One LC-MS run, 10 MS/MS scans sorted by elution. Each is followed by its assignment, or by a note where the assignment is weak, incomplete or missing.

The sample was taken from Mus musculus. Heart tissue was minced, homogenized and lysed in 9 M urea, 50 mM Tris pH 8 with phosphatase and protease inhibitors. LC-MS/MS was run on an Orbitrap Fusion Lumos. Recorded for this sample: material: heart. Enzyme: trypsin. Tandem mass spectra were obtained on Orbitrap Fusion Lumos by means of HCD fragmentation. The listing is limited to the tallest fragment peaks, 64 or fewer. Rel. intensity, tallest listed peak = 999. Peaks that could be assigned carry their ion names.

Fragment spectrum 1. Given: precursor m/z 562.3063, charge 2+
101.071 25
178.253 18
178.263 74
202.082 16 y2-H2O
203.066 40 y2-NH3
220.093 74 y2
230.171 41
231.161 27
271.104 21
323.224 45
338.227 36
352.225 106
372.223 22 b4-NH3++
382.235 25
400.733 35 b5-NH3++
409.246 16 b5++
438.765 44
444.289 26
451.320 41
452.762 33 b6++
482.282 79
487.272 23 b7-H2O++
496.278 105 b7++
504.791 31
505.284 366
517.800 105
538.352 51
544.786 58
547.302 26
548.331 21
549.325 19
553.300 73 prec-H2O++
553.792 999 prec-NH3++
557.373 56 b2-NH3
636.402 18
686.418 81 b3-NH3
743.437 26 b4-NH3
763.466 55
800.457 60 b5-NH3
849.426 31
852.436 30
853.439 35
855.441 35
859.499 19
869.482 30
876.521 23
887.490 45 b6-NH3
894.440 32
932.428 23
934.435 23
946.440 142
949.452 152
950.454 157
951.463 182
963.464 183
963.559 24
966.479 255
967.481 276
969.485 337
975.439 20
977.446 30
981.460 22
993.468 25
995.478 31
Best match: (+304.21)-RIEGGSSN
Certainty: 0.50
Could also be: other (0.50)

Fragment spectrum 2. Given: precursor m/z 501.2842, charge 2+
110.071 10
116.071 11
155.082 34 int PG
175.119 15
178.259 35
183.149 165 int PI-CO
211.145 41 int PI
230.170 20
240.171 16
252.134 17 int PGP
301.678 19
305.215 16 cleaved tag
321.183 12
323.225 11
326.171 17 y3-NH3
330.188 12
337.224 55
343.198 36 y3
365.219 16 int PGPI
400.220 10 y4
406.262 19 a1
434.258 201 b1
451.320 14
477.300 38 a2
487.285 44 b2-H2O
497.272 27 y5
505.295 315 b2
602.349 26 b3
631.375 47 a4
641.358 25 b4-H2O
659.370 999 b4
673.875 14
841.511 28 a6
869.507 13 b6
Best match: (+304.21)-EAPGPIN
Certainty: 0.98
Modifications: a TMTpro tag on the N-terminus
Elemental formula: C38[13C]7H73N9[15N]2O14
Backbone bonds with an ion: 5 of 6
Specificity: one end was not made by the enzyme

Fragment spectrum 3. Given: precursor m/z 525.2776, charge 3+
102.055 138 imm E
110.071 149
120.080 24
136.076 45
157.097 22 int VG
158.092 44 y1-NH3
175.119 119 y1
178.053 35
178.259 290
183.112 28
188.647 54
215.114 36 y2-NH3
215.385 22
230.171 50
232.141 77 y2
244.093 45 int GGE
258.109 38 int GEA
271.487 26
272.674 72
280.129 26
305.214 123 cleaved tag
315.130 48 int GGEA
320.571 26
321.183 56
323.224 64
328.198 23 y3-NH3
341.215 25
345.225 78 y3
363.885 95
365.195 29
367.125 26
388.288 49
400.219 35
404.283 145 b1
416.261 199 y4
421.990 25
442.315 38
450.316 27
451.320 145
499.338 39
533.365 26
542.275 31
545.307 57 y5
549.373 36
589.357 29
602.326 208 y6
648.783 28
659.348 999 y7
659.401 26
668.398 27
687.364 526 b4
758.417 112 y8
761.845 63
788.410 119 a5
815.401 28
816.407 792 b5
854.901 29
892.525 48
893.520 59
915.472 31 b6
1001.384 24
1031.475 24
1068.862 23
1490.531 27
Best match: (+304.21)-VN(-17.03)ADEVGGEALGR
Certainty: 0.65
Could also be: other (0.35)

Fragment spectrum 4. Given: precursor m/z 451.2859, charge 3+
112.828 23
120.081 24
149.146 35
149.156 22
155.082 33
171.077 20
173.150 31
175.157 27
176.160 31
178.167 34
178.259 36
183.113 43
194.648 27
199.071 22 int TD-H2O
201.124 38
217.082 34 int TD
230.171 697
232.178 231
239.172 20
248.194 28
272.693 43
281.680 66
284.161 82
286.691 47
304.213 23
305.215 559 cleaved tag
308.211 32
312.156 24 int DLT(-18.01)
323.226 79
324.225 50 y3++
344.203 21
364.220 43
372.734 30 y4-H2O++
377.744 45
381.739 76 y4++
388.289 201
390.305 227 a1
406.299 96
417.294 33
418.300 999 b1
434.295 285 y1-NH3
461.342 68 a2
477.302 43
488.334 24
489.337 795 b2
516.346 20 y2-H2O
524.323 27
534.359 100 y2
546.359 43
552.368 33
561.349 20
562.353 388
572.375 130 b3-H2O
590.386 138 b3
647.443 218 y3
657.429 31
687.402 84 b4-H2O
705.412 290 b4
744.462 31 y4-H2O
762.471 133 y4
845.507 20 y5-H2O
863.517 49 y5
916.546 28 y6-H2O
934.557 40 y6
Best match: (+304.21)-LATDLT(-18.01)K(+304.21)
Certainty: 0.90
Modifications: a TMTpro tag on the N-terminus, dehydration on T6 and a TMTpro tag on K7
Elemental formula: C49[13C]14H108N10[15N]4O17
Backbone bonds with an ion: 5 of 6
Protein's organism: Mus musculus

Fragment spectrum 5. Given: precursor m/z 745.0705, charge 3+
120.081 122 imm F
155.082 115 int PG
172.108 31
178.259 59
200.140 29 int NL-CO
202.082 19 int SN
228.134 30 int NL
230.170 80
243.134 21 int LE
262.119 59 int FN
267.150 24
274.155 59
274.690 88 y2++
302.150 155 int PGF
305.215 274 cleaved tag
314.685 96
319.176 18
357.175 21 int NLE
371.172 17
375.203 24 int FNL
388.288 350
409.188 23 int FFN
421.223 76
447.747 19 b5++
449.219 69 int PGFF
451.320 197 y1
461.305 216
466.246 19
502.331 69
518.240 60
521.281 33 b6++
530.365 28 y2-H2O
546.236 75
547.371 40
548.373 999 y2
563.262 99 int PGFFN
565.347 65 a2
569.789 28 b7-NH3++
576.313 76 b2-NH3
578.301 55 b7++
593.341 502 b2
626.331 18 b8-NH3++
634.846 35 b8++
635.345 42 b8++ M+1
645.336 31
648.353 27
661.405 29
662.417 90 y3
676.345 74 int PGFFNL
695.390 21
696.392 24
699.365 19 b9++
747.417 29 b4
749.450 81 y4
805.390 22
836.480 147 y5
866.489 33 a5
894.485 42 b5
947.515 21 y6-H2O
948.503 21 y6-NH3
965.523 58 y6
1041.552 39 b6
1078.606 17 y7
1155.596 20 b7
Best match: C(+57.02)K(+304.21)PGFFNLESSNPK(+304.21)
Certainty: 0.99
Modifications: carbamidomethylation on C1, a TMTpro tag on K2 and a TMTpro tag on K14
Elemental formula: C88[13C]14H159N21[15N]4O28S
Backbone bonds with an ion: 11 of 13
Protein's organism: Mus musculus

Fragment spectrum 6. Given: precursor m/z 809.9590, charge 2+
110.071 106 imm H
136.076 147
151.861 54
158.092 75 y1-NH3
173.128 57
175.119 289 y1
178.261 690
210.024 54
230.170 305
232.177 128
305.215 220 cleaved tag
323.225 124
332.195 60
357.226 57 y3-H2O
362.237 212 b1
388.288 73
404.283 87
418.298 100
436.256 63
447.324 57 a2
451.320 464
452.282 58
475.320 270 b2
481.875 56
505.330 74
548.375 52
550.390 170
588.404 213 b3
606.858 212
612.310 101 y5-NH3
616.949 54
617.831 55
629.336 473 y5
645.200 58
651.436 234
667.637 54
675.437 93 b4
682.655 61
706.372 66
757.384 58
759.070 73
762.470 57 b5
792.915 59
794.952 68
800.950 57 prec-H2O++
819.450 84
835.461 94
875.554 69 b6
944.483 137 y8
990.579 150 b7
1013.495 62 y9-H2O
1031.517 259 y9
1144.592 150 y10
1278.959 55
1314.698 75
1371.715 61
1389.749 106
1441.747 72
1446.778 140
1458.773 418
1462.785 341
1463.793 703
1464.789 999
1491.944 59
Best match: (+304.21)-GLLSSLDH(+15.99)TSIR
Certainty: 0.70
Could also be: other (0.30)

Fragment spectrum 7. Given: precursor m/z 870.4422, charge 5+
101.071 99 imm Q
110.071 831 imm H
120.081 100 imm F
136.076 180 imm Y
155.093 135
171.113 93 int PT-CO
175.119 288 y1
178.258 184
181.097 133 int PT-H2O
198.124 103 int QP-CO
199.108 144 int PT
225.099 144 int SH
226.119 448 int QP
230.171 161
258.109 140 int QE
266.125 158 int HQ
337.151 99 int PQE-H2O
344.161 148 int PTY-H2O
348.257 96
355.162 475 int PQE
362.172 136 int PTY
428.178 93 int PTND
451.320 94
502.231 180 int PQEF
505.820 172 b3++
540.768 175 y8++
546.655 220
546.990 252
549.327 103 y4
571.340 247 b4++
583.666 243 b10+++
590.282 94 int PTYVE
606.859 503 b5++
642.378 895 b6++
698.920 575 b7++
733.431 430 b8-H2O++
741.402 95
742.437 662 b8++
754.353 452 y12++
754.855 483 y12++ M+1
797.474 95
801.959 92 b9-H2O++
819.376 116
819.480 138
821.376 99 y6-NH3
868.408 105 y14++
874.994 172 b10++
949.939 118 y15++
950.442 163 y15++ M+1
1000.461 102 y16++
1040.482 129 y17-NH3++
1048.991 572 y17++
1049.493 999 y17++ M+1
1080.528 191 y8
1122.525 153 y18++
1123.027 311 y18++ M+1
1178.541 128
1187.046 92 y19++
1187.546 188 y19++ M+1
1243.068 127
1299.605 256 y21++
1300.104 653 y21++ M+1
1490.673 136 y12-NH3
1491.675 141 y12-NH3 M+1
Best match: (+304.21)-K(+304.21)LC(+57.02)MAALSHQPQEFPTYVEPTNDEIC(+57.02)EAFRR at M+2
Certainty: 0.98
Modifications: a TMTpro tag on the N-terminus, a TMTpro tag on K1, carbamidomethylation on C3 and carbamidomethylation on C26
Elemental formula: C178[13C]14H299N47[15N]4O57S3
Backbone bonds with an ion: 17 of 30
Protein's organism: Mus musculus

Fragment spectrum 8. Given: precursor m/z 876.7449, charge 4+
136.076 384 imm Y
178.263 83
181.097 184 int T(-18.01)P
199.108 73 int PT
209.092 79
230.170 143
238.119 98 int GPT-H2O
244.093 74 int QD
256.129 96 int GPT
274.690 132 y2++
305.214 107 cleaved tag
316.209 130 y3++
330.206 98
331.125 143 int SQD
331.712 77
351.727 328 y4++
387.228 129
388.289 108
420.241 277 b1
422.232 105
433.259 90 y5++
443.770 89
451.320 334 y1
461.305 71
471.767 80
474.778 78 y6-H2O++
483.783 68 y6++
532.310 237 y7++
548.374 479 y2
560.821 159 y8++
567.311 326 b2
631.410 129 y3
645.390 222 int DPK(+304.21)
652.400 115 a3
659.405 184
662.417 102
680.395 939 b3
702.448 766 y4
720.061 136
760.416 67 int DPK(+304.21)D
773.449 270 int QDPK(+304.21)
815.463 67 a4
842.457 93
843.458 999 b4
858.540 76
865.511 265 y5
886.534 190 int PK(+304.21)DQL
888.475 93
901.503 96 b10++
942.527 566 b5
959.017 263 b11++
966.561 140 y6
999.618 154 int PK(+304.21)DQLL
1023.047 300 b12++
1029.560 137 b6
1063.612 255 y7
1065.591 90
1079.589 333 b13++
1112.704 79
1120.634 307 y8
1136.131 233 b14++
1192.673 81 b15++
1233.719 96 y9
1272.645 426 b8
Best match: (+304.21)-DFIYVSQDPK(+304.21)DQLLLGPTYAT(-18.01)PK(+304.21)
Certainty: 0.90
Modifications: a TMTpro tag on the N-terminus, a TMTpro tag on K10, dehydration on T21 and a TMTpro tag on K23
Elemental formula: C145[13C]21H258N30[15N]6O45
Backbone bonds with an ion: 20 of 22
Protein's organism: Mus musculus

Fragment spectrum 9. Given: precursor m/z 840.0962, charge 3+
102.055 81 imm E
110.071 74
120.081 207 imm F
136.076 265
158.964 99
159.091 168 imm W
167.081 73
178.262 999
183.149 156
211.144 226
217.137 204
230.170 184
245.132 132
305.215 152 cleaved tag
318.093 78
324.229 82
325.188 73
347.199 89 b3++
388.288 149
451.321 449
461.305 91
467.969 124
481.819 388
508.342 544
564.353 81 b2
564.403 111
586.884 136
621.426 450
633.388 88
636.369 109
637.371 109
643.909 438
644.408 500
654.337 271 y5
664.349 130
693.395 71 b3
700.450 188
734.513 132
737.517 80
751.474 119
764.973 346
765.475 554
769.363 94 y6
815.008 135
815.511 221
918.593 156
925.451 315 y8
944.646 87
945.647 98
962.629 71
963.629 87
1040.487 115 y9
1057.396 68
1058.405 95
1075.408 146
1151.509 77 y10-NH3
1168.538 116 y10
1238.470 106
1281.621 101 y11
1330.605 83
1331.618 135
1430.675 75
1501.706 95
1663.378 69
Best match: MK(+304.21)EALSSWLQDGVDGFQFR
Certainty: 0.90
Modifications: a TMTpro tag on K2
Elemental formula: C107[13C]7H173N27[15N]2O33S
Backbone bonds with an ion: 8 of 18
Protein's organism: Mus musculus

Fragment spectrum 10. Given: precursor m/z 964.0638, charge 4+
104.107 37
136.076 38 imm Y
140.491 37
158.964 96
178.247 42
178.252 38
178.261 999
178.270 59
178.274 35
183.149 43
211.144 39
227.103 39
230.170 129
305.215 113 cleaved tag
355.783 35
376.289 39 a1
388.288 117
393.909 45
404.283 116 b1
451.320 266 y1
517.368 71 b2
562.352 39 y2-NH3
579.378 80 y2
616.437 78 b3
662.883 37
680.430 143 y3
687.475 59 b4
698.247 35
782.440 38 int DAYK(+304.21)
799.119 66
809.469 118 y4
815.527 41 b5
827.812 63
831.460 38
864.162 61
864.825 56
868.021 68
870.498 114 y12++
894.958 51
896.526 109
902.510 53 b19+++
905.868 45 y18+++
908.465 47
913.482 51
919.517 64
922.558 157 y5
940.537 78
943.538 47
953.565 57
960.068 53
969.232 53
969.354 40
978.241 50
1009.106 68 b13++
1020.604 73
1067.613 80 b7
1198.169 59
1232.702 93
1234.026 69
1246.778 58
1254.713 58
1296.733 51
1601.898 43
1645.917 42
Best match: (+304.21)-VLVAQHDAYK(+304.21)GLLPEELTPLILETQK(+304.21) plus a sodium ion in place of a proton (+21.982 Da), site not determined
Certainty: 0.90
Protein's organism: Mus musculus